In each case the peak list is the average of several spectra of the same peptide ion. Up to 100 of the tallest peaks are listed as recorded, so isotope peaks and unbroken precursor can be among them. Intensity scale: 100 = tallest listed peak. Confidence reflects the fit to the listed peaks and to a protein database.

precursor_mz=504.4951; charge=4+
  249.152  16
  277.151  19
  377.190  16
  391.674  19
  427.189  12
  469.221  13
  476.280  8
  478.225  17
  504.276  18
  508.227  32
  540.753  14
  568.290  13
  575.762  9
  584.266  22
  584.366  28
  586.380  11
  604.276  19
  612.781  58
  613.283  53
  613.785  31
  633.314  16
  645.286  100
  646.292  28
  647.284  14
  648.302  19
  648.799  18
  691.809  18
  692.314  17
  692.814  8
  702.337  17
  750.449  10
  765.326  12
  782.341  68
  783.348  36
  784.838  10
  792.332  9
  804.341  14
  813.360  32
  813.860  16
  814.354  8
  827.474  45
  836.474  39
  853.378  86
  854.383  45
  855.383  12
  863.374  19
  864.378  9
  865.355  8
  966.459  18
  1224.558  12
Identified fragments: 377.190 -> y3, 508.227 -> y4, 645.286 -> y5, 782.341 -> y6, 391.674 -> y6^2, 853.378 -> y7, 427.189 -> y7^2, 966.459 -> y8, 540.753 -> y9^2, 584.266 -> y10^2, 1224.558 -> y11, 612.781 -> y11^2, 648.302 -> y12^2, 691.809 -> y13^2, 784.838 -> y15^2, 813.360 -> y16^2, 277.151 -> b2, 633.314 -> b6, 765.326 -> y6-NH3, 575.762 -> y10-NH3^2, 804.341 -> y16-H2O^2, 702.337 -> b7-H2O, 249.152 -> a2, 613.283 -> y11^2 iso1, 613.785 -> y11^2 iso2, 646.292 -> y5 iso1, 648.799 -> y12^2 iso1, 692.314 -> y13^2 iso1, 692.814 -> y13^2 iso2, 783.348 -> y6 iso1, 813.860 -> y16^2 iso1, 814.354 -> y16^2 iso2, 854.383 -> y7 iso1, 855.383 -> y7 iso2
Best hit: LYLGGESAGSNIAHHMAMR
Probability: 0.99
Mods: none; Calculated mass: 2013.9513 Da; Intensity explained: 77%; Backbone bonds with an ion: 14 of 18

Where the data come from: The analysed material came from Zea mays. Frag. method: CID.